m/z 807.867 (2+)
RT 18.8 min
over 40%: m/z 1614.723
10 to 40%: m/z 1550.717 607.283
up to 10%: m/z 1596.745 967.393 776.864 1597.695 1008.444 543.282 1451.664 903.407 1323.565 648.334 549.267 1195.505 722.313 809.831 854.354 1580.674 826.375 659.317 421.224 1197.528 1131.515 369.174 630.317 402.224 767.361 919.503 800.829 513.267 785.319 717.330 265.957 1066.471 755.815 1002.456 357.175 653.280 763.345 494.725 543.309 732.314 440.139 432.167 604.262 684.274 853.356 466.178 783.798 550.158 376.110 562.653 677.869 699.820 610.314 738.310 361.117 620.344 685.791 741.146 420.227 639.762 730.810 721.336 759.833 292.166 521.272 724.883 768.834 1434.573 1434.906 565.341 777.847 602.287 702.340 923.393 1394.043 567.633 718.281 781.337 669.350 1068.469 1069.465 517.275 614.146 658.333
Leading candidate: YKQEVNMDPM[+15.9949]STR [99%]
Mods: oxidation on M10 | Elemental formula: C66H107N19O24S2 | Bond coverage: 8 of 12
Fragment matches:
- 607.283: y5
- 722.313: y6
- 853.356: y7
- 967.393: y8
- 1066.471: y9
- 1195.505: y10
- 1323.565: y11
- 1451.664: y12
- 292.166: b2
- 420.227: b3
- 549.267: b4
- 648.334: b5
- 1008.444: b8
- 1131.515: y10-CH4SO
- 653.280: y11-H2O 2+
- 717.330: y12-H2O 2+
- 521.272: a4
- 620.344: a5
- 1614.723: p
- 357.175: internal-QEV
- 361.117: internal-NMD

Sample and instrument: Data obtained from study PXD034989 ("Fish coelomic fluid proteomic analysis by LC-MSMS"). Proteins were cut into peptides with trypsin. Acquired on timsTOF Pro.